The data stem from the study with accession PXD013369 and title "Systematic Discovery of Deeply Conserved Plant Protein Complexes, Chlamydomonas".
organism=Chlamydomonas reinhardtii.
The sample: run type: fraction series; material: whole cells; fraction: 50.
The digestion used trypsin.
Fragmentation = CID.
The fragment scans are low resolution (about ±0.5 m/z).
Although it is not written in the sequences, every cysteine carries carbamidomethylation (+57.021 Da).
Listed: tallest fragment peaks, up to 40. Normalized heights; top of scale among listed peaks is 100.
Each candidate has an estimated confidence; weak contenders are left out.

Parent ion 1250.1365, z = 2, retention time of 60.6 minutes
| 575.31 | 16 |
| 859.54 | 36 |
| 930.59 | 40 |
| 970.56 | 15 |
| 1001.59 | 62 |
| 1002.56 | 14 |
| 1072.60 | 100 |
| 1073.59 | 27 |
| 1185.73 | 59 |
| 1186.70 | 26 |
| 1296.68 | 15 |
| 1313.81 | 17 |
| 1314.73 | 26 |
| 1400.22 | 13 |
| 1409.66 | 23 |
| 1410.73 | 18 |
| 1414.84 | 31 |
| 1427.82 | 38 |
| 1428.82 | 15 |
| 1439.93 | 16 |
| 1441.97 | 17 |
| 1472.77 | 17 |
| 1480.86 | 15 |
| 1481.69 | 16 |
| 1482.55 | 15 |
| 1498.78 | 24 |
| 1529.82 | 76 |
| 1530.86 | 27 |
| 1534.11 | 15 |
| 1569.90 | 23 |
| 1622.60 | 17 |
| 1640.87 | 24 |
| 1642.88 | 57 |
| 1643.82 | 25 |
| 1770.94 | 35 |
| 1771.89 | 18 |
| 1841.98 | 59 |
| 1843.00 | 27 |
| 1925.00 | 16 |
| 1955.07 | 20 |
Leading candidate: ESNDVIAQLDTQIAAANAVLDEAK
Confidence in the match: 0.99
Mods: none
Chemical formula: C105H175N29O41
Monoisotopic mass: 2498.2500 Da
Precursor mass error: +3.4 ppm
Bonds covered: 13 of 23
Taxon: Chlamydomonas reinhardtii
Measured neutral mass: 2498.258 Da
Stretches of unproven order: E1-V5, N17-V19, L20-K24
Fragment annotation: {"y5+": 575.31, "y8+": 859.54, "y9+": 930.59, "b9+": 970.56, "y10+": 1001.59, "y10+ iso1": 1002.56, "y11+": 1072.60, "y11+ iso1": 1073.59, "y12+": 1185.73, "b12-H2O+": 1296.68, "y13+": 1313.81, "b12+": 1314.73, "b13-H2O+": 1409.66, "y14+": 1414.84, "b13+": 1427.82, "b13+ iso1": 1428.82, "b14-H2O+": 1480.86, "b14-NH3+": 1481.69, "b14-NH3+ iso1": 1482.55, "b14+": 1498.78, "y15+": 1529.82, "y15+ iso1": 1530.86, "b15+": 1569.90, "b16+": 1640.87, "y16+": 1642.88, "y16+ iso1": 1643.82, "y17+": 1770.94, "y17+ iso1": 1771.89, "y18+": 1841.98, "y18+ iso1": 1843.00, "b19+": 1925.00, "y19+": 1955.07}